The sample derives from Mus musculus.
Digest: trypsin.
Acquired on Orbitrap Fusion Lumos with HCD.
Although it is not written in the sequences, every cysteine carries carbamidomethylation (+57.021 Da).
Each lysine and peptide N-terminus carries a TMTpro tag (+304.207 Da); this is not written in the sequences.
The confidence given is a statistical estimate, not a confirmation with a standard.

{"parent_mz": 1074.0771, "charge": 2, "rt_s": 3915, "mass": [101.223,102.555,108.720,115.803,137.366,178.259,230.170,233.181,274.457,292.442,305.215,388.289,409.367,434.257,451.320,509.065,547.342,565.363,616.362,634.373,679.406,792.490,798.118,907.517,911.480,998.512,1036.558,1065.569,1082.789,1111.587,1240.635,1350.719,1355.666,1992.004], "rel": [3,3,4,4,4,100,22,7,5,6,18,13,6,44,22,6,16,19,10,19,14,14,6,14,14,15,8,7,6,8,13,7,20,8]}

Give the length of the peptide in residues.
13 residues in total.

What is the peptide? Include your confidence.
ELSYNSLEDLNNK
ID confidence: firm

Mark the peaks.
y1 451.320; y2 565.363; y3 679.406; y4 792.490; y5 907.517; y6 1036.558; y9 1350.719; b1 434.257; b2 547.342; b3 634.373; b5 911.480; b6 998.512; b7 1111.587; b8 1240.635; b9 1355.666; b3-18 616.362; precursor-17^2 1065.569; whole tag 305.215

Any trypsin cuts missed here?
Zero missed sites.

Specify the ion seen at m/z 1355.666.
m/z 1355.666 is due to b9, that is, the first 9 residues (ELSYNSLED), charge 1+.